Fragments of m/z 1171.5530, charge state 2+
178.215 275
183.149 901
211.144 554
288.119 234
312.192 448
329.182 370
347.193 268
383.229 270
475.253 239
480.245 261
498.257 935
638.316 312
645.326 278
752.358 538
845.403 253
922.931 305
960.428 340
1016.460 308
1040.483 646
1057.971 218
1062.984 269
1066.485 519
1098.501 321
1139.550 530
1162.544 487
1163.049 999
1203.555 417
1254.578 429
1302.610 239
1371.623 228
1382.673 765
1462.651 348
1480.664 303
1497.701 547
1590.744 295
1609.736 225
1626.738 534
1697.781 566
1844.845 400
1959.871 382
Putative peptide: PLTADFAEDKDVC(cam)KNYQEAK - confident
Modifications: carbamidomethylation on C13
Calculated monoisotopic mass: 2341.0896 Da
Precursor mass error: +0.8 ppm
Intensity explained: 94%
Observed mass: 2341.091 Da
Marked peaks: y3 = 347.19, y4 = 475.25, y5 = 638.32, y6 = 752.36, y8 = 1040.48, y9 = 1139.55, y10 = 1254.58, y11 = 1382.67, y12 = 1497.70, y13 = 1626.74, y14 = 1697.78, y15 = 1844.85, y15(2+) = 922.93, y16 = 1959.87, y18(2+) = 1066.49, b2 = 211.14, b3 = 312.19, b4 = 383.23, b5 = 498.26, b6 = 645.33, b8 = 845.40, b9 = 960.43, b11 = 1203.56, b12 = 1302.61, b13 = 1462.65, b14 = 1590.74, b18(2+) = 1062.98, b19(2+) = 1098.50, y3-18 = 329.18, y12-17 = 1480.66, y18-17(2+) = 1057.97, b5-18 = 480.25, a2 = 183.15, precursor-18(2+) = 1162.54, precursor-17(2+) = 1163.05, internal TAD = 288.12

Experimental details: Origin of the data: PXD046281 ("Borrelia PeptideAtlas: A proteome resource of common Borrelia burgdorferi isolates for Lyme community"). Taxon: Borreliella burgdorferi. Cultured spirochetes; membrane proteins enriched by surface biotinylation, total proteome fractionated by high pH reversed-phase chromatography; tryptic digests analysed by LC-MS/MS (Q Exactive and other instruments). Experimental condition: run type: fraction series; strain: B31-5A4; extract: total proteome, high pH reversed-phase fractionation; fraction: fraction 13.